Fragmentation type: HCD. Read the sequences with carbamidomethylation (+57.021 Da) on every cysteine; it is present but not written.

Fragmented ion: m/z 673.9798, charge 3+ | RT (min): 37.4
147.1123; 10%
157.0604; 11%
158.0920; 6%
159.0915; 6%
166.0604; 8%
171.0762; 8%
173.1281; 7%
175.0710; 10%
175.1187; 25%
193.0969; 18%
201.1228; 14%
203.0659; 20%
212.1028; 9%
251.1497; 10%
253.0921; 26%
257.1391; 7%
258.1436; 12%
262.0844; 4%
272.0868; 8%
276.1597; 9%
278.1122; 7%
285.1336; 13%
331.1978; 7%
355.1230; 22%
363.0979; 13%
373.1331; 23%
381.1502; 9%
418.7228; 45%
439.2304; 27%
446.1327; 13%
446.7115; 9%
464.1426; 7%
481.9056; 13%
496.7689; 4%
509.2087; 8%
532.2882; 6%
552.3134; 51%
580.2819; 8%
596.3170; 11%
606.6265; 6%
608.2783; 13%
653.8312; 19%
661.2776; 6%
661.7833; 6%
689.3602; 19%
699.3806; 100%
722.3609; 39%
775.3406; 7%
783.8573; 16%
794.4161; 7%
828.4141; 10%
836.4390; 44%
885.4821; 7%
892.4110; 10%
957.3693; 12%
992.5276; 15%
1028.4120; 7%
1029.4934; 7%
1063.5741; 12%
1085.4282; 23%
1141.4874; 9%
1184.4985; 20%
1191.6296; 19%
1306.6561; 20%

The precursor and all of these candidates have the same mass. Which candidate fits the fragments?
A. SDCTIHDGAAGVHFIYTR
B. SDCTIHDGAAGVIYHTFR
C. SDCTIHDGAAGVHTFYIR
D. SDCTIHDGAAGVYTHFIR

Answer: A
b and y ions matched in the spectrum: 23 for A, 19 for B, 21 for C and 19 for D.

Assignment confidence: 0.99
Peak annotations: y1-NH3+ (158.0920) | a2+ (175.0710) | y1+ (175.1187) | b2+ (203.0659) | internal IH (251.1497) | internal HD (253.0921) | internal HF-CO (257.1391) | internal CT (262.0844) | internal HF (285.1336) | b3+ (363.0979) | internal HDGA (381.1502) | y6++ (418.7228) | y3+ (439.2304) | b4-H2O+ (446.1327) | b4+ (464.1426) | y8++ (496.7689) | y9++ (532.2882) | y4+ (552.3134) | y11++ (596.3170) | y16+++ (606.6265) | y12++ (653.8312) | b13++ (661.2776) | b13++ isotope (661.7833) | y5+ (699.3806) | y13++ (722.3609) | y6+ (836.4390) | b9+ (957.3693) | y8+ (992.5276) | b10+ (1028.4120) | y9+ (1063.5741) | b11+ (1085.4282) | b12+ (1184.4985) | y11+ (1191.6296) | y12+ (1306.6561)